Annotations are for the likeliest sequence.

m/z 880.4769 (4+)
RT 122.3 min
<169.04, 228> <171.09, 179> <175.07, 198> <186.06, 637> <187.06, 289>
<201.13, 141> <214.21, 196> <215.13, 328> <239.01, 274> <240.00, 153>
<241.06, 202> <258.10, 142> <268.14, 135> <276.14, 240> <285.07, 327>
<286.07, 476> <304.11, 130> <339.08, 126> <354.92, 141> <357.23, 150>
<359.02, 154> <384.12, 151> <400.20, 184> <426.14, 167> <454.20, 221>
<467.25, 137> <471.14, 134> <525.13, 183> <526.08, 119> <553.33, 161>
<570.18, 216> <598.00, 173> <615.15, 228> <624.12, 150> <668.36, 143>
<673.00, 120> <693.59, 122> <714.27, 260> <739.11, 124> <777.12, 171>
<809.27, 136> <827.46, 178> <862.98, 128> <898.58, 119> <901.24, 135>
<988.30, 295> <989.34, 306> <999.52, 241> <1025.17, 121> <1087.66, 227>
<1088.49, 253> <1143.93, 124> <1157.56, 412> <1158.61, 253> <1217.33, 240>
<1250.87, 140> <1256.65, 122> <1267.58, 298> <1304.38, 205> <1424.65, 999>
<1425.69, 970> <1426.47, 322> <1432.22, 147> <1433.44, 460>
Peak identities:
* 175.07 = y1 +R
* 714.27 = y6
* 827.46 = y7 +L
* 898.58 = y8 +A
* 999.52 = y9 +T
* 1157.56 = y11 +GT
* 1256.65 = y12 +V
* 1424.65 = y14 +PA
* 777.12 = y15 2+ +K
* 1267.58 = y23 2+
* 286.07 = b3 +ADV
* 357.23 = b4 +A
* 471.14 = b5 +N
* 570.18 = b6 +V
* 285.07 = y2-H2O
* 384.12 = y3-H2O
* 169.04 = b2-H2O
* 339.08 = b4-H2O
* 258.10 = a3
* 615.15 = y5 or y17 3+
* 1158.61 = y11 iso1
Peptide call: ADVANVVGFIDDQQFGE(+14.02)FKPAVGTTALVNVVKR
Estimated confidence: 65%
Alternatives: ADVANVVGFID(+14.02)DQQFGEFKPAVGTTALVNVVKR - 5%; ADVANVVGFIDD(+14.02)QQFGEFKPAVGTTALVNVVKR - 5%
The peaks do not settle the modification site.

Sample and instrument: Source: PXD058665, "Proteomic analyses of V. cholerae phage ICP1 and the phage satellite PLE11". Organisms in this study: Vibrio cholerae O1 biovar El Tor str. N16961 and Vibrio phage ICP1_2006_E. Sample conditions: strain: ICP1_2006_Dha_E deltaCRISPR deltacas2-3; material: purified ICP1 virions; genotype: PLE-negative host; treatment: infection with ICP1_2006_Dha_E deltaCRISPR deltacas2-3 at MOI 2.5. Peptides were produced with trypsin as the protease. Instrument: Orbitrap Fusion Lumos, HCD. Fragments were measured at unit resolution, so match them within 0.5 m/z.